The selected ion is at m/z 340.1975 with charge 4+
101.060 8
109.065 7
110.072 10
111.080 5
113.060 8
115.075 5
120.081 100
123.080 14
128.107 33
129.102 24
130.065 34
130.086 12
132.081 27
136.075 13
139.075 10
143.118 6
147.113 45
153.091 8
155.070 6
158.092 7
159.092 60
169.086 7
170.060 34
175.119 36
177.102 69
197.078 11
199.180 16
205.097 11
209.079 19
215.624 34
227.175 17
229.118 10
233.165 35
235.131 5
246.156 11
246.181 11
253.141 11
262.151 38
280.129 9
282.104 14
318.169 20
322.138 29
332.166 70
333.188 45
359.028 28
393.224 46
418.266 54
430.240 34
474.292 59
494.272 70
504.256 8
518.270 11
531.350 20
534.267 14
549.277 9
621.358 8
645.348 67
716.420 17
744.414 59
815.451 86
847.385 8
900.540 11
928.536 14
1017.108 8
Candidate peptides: {"TGHLVHVAIPASR": "secure"}
Modifications: none
Chemical formula: C60H100N20O16
Calculated mass: 1356.7626 Da
Precursor mass error: -1.3 ppm
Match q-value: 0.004
Observed mass: 1356.761 Da
Cleavage: one end was not made by the enzyme
Peaks accounted for: [(175.12, "y1"), (262.15, "y2"), (333.19, "y3"), (430.24, "y4"), (215.62, "y4^2"), (645.35, "b6"), (744.41, "b7"), (815.45, "b8"), (928.54, "b9"), (158.09, "y1-17"), (716.42, "a7"), (900.54, "a9"), (110.07, "imm(H)")]

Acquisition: The origin of the sample is Nicotiana benthamiana. Sample details: material: leaf nuclear fractions and isolated Cajal bodies; extract: fluorescence-activated sorted nuclei and particles, crosslink reversed; method: label-free, Orbitrap Exploris 480, top20 HCD; pooled peak list. The peptides result from digestion with trypsin. Fragment peaks have been charge-reduced to 1+ wherever their charge could be determined.